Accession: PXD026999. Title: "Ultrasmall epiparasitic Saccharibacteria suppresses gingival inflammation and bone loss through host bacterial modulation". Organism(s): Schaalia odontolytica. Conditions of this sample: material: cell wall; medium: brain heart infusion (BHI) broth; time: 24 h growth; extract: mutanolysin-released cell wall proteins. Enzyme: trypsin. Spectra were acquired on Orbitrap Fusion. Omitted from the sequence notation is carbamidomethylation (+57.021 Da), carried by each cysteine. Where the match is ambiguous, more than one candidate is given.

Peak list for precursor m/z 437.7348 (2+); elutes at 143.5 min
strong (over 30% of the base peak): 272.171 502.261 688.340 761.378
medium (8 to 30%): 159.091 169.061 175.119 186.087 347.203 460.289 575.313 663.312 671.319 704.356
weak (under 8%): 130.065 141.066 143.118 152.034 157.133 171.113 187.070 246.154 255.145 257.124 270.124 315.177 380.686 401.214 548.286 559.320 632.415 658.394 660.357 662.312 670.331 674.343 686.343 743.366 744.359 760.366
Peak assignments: 175.119 y(1) +R; 246.154 y(2) +A; 347.203 y(3) +T; 460.289 y(4) +L; 575.313 y(5) +D; 704.356 y(6) +E; 761.378 y(7) +G; 171.113 b(2) +LG; 686.343 y(6)-H2O; 743.366 y(7)-H2O; 143.118 a(2); 169.061 internal-GE-H2O; 187.070 internal-GE
Likeliest peptide: LGEDLTAR [0.99]
Mods: none | Calculated mass: 873.4556 Da | Explained intensity: 46% | Backbone bonds with an ion: 7 of 7